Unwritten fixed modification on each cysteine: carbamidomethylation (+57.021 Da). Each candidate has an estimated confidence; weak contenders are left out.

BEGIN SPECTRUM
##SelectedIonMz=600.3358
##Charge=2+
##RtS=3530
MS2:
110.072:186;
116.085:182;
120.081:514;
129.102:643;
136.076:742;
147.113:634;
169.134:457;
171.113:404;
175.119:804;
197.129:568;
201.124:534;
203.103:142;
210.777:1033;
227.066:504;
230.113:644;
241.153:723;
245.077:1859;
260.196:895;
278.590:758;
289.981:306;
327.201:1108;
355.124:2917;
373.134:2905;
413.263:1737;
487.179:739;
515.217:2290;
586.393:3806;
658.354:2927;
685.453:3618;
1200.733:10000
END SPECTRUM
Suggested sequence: [Formyl]-SEQAAVLAAAIK
ID confidence: 0.85
Molecular formula: C52H90N14O18; Theoretical neutral mass: 1198.6558 Da; Error: +1.1 ppm; Share of listed intensity explained: 48%; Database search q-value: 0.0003; Protein's organism: Chlamydomonas reinhardtii; Neutral mass: 1198.657 Da
Peaks accounted for: 129.102 y1-H2O | 147.113 y1 | 171.113 internal AV | 227.066 b2-H2O | 245.077 b2 | 260.196 y2 | 327.201 internal LAAA | 355.124 b3-H2O | 373.134 b3 | 515.217 b5 | 586.393 y6 | 685.453 y7

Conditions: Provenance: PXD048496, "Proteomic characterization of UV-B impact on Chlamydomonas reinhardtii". The biological material was derived from Chlamydomonas reinhardtii. Experimental condition: material: cells, membrane-enriched pellet; treatment: control (UV-B blocked); time: 16 h; medium: High Salt Medium. Protein cleavage by trypsin. Mass spectrometer: Q Exactive HF.